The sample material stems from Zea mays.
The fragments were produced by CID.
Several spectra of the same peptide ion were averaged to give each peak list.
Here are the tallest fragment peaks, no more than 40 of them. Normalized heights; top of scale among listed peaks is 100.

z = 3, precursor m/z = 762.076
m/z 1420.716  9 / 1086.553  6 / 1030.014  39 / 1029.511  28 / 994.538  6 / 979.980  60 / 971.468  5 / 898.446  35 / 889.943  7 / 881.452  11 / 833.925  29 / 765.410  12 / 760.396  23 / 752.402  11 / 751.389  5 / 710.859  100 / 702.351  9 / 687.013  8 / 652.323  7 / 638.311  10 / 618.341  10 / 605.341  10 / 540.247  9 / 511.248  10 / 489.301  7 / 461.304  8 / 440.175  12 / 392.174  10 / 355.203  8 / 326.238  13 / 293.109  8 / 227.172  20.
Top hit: LLVYEFVPNNTLEFHLHAK
Posterior probability: 0.99
Modifications: none | Chemical formula: C109H162N26O28 | Calculated mass: 2283.2052 Da | Bonds covered: 11 of 18
Peak identities: 355.20 -> y3+, 605.34 -> y5+, 752.40 -> y6+, 881.45 -> y7+, 994.54 -> y8+, 1420.72 -> y12+, 710.86 -> y12++, 760.40 -> y13++, 833.93 -> y14++, 898.45 -> y15++, 979.98 -> y16++, 1029.51 -> y17++, 227.17 -> b2+, 326.24 -> b3+, 489.30 -> b4+, 618.34 -> b5+, 765.41 -> b6+, 702.35 -> y12-NH3++, 751.39 -> y13-H2O++, 889.94 -> y15-NH3++, 971.47 -> y16-NH3++, 461.30 -> a4+, 293.11 -> int(YE), 392.17 -> int(VYE), 440.18 -> int(YEF), 1030.01 -> y17++ iso1